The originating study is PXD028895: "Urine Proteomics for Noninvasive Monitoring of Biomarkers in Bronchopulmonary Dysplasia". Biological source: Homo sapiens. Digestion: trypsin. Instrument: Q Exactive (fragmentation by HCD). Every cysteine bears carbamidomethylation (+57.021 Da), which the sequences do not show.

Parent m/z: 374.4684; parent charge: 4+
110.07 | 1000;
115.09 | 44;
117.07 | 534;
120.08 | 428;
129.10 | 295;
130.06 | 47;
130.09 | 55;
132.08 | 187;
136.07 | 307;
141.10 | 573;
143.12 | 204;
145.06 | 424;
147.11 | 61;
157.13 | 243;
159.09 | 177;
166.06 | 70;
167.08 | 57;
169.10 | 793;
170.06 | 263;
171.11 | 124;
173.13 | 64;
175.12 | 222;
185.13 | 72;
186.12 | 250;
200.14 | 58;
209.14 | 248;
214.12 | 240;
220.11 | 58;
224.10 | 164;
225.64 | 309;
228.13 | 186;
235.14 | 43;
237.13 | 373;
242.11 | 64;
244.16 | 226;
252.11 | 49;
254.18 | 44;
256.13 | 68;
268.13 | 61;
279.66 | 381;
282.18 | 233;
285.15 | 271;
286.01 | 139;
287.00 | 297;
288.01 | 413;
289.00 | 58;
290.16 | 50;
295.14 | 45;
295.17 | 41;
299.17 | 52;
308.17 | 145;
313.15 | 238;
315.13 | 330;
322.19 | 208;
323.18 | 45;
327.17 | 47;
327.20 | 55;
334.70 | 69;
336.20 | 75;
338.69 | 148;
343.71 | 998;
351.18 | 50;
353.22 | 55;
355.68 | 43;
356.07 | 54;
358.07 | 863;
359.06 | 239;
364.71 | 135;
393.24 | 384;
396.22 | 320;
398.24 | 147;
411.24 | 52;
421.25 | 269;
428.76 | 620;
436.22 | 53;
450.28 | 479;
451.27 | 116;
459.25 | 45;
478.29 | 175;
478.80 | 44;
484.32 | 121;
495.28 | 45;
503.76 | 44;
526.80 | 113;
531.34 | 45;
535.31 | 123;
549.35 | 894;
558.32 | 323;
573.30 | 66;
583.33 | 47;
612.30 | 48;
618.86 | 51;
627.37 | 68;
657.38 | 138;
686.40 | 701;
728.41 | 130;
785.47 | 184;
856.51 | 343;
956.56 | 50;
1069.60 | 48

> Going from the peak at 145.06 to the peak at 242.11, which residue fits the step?
The residue matching the gap of 97.05 is proline (P), residue mass 97.05.

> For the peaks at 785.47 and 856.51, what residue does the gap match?
The match is alanine (A): gap 71.04, residue mass 71.04.

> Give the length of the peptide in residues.
14 residues long.

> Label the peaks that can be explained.
147.11 y1, 450.28 y3, 549.35 y4, 686.40 y5, 343.71 y5^2, 785.47 y6, 393.24 y6^2, 856.51 y7, 428.76 y7^2, 478.29 y8^2, 535.31 y9^2, 627.37 y11^2, 145.06 b2, 242.11 b3, 313.15 b4, 129.10 y1-H2O, 130.09 y1-NH3, 531.34 y4-H2O, 526.80 y9-NH3^2, 618.86 y11-NH3^2, 224.10 b3-H2O, 295.14 b4-H2O, 117.07 a2, 214.12 a3, 285.15 a4, 141.10 PA-CO internal, 143.12 VA-CO internal, 157.13 AI-CO internal, 169.10 PA internal, 171.11 VA internal, 185.13 AI internal, 200.14 IN-CO internal, 209.14 VH-CO internal, 228.13 IN internal, 237.13 VH internal, 256.13 SPA internal, 282.18 PAI internal, 299.17 AIN internal, 308.17 AVH internal, 327.20 INV internal, 336.20 VHV internal, 396.22 PAIN internal, 398.24 AINV internal, 110.07 immonium H, 120.08 immonium F

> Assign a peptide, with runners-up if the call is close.
GSPAINVAVHVFRK (99%)

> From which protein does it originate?
Transthyretin (TTR, P02766), residues 42 to 55.

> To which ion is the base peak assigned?
m/z 110.07 is identified as immonium H, representing the immonium ion of histidine.